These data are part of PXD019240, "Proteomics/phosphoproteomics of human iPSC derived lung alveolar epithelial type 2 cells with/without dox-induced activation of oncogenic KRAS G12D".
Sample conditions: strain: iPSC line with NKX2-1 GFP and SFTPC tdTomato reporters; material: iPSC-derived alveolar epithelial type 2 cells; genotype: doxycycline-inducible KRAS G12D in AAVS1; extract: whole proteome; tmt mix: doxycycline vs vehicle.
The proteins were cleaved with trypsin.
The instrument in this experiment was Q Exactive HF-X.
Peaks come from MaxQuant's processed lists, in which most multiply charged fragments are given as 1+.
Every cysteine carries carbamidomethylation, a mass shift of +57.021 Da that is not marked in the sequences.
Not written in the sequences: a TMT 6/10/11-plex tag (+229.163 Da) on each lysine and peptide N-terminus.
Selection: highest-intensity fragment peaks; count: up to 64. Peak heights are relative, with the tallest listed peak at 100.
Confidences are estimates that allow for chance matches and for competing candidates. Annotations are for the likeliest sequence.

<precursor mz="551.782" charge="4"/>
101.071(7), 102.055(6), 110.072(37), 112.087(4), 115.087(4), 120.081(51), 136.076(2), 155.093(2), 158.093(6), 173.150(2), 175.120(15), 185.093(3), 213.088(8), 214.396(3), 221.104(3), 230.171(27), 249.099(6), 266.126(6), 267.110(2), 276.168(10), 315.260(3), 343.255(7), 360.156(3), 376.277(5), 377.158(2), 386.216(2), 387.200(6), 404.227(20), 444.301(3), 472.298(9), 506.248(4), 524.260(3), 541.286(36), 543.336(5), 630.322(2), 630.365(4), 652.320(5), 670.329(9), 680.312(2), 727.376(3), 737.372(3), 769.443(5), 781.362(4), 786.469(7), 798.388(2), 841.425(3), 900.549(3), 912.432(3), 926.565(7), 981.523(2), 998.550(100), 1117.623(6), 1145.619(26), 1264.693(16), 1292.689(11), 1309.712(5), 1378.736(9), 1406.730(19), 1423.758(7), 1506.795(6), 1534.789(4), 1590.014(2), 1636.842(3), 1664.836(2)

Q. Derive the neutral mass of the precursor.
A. 2203.099 Da; that is (m/z − 1.00728) times 4.

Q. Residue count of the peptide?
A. A total of 16 residues.

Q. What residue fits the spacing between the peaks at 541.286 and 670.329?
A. The gap equals 129.043 and corresponds to glutamate (E), which has a residue mass of 129.043.

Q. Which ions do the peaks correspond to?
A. y1 at 175.120 | y2 at 276.168 | y3 at 404.227 | y4 at 541.286 | y5 at 670.329 | y6 at 798.388 | y7 at 912.432 | b1 at 343.255 | b2 at 472.298 | b3 at 543.336 | b4 at 630.365 | b5 at 786.469 | b7 at 998.550 | b8 at 1145.619 | b9 at 1292.689 | b10 at 1406.730 | b11 at 1534.789 | y1-17 at 158.093 | y3-18 at 386.216 | y3-17 at 387.200 | y4-17 at 524.260 | y5-18 at 652.320 | y6-17 at 781.362 | b5-17 at 769.443 | b7-17 at 981.523 | a1 at 315.260 | a2 at 444.301 | a8 at 1117.623 | a9 at 1264.693 | a10 at 1378.736 | a11 at 1506.795 | int PD-28 at 185.093 | int PD at 213.088 | int EH-18 at 249.099 | int HQ at 266.126 | int EH at 267.110 | int PDF at 360.156 | immonium Q at 101.071 | immonium E at 102.055 | immonium H at 110.072 | immonium R-17 at 112.087 | immonium F at 120.081 | tag ion at 230.171

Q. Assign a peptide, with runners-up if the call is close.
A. LEASRPDFFNQEHQTR [99%]

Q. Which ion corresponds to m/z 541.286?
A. m/z 541.286 is identified as y4, representing the last 4 residues (HQTR), charge 1+.

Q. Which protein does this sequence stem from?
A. Cytosolic iron-sulfur assembly component 3 (CIAO3, Q9H6Q4), residues 251 to 266.